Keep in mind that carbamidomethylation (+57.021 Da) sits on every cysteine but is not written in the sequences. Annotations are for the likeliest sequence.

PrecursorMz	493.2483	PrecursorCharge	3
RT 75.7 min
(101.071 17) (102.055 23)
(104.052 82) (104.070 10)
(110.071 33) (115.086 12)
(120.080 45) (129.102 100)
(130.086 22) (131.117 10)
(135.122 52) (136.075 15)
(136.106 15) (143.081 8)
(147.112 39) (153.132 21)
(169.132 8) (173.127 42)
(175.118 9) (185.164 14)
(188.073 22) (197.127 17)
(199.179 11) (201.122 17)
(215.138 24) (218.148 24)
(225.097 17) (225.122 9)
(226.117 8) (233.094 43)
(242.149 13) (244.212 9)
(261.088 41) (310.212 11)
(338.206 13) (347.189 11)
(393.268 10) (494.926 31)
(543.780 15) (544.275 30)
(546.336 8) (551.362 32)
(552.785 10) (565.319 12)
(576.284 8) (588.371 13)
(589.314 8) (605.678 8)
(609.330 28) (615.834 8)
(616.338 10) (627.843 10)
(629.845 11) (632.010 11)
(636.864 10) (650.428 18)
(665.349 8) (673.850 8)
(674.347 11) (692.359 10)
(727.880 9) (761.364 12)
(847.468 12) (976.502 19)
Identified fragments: 147.11 y1; 218.15 y2; 347.19 y3; 588.37 y5; 847.47 y7; 976.50 y8; 552.79 y9++; 609.33 y10++; 673.85 y11++; 261.09 b2; 129.10 y1-H2O; 130.09 y1-NH3; 201.12 y2-NH3; 543.78 y9-H2O++; 544.28 y9-NH3++; 233.09 a2; 101.07 imm Q; 102.06 imm E; 104.05 imm M; 674.35 y11++ isotope
Ranked matches: {"MEIQEMQLKEAK": "weak, 50%", "MELQEMQLKEAK": "weak, 50%"}
I/L variants: identical fragment masses.

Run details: Source species: Homo sapiens. Digest: trypsin. Tandem mass spectra were obtained by HCD.